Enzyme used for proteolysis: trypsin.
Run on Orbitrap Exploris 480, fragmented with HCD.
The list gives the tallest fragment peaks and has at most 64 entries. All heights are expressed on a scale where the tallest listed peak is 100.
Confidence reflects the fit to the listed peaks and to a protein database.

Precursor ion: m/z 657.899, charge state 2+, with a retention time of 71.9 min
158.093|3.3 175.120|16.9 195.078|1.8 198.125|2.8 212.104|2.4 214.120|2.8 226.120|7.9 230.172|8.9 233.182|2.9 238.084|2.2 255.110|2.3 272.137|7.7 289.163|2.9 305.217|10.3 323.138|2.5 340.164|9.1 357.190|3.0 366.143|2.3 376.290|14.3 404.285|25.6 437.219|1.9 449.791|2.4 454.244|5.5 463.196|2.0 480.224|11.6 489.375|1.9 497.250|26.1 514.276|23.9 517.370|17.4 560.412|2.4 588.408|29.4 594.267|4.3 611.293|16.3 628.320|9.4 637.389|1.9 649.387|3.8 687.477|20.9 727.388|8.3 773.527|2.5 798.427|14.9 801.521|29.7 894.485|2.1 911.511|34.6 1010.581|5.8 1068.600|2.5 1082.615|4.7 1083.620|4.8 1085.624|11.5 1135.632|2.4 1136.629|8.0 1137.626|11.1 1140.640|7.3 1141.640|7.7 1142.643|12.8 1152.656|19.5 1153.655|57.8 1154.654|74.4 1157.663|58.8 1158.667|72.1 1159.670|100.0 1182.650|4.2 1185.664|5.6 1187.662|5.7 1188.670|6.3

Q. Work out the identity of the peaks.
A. y1 175.120; y2 289.163; y4 514.276; y5 628.320; y6 727.388; y7 798.427; y8 911.511; b1 404.285; b2 517.370; b3 588.408; b4 687.477; b5 801.521; y1-NH3 158.093; y2-NH3 272.137; y4-NH3 497.250; y5-NH3 611.293; y8-NH3 894.485; a1 376.290; a2 489.375; a3 560.412; a5 773.527; precursor-NH3²⁺ 649.387; int NPQ 340.164; tag ion 305.217

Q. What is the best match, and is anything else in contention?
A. {"[+304.2071]-VLAVNPQNR": "99%"}

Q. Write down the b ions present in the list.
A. b1, b2, b3, b4 and b5.

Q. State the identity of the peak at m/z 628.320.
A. The ion at m/z 628.320 is y5, corresponding to the last 5 residues (NPQNR), charge 1+.

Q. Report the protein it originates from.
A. Peptidyl-prolyl cis-trans isomerase FKBP5 (Fkbp5, Q64378), residues 377 to 385.

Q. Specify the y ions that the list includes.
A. y1, y2, y4, y5, y6, y7 and y8.